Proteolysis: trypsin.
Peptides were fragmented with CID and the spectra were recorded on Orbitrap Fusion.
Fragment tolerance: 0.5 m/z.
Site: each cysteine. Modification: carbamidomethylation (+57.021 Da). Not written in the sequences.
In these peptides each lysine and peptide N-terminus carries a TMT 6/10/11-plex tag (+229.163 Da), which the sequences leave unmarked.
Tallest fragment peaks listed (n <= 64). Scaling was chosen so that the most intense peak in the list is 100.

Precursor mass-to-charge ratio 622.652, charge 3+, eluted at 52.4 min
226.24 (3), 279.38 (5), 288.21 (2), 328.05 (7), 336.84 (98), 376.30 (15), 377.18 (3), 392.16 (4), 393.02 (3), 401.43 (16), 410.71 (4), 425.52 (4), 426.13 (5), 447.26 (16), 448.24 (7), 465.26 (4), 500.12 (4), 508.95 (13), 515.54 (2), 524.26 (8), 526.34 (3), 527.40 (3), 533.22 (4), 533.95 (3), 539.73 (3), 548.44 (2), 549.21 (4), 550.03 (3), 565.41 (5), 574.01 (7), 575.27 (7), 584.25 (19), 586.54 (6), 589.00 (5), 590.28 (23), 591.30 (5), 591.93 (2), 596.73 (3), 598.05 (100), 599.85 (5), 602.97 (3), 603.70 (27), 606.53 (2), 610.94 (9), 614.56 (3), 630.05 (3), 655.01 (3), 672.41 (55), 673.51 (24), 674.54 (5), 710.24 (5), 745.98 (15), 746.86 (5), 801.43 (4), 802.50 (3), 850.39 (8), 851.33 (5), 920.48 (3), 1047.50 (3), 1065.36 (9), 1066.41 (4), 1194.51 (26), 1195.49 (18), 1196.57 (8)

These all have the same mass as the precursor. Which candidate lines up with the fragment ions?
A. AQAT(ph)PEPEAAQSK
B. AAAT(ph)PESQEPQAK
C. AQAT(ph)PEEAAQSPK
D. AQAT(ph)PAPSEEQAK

Option B. Count the b and y ions that match: 3 for A, 13 for B, 2 for C and 7 for D.

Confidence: confident, 99%
Interpreted peaks: y1 = 376.30, y2 = 447.26, y3 = 575.27, y3(2+) = 288.21, y4 = 672.41, y4(2+) = 336.84, y5 = 801.43, y5(2+) = 401.43, y6(2+) = 465.26, y7(2+) = 508.95, b6 = 850.39, b8 = 1065.36, b8(2+) = 533.22, b9 = 1194.51, b9(2+) = 598.05, b12(2+) = 745.98, b4-98 = 526.34, b8-18 = 1047.50, b8-18(2+) = 524.26, p-98(3+) = 590.28, y1 13C = 377.18, y2 13C = 448.24, y4 13C = 673.51, b6 13C = 851.33, b8 13C = 1066.41, b9 13C = 1195.49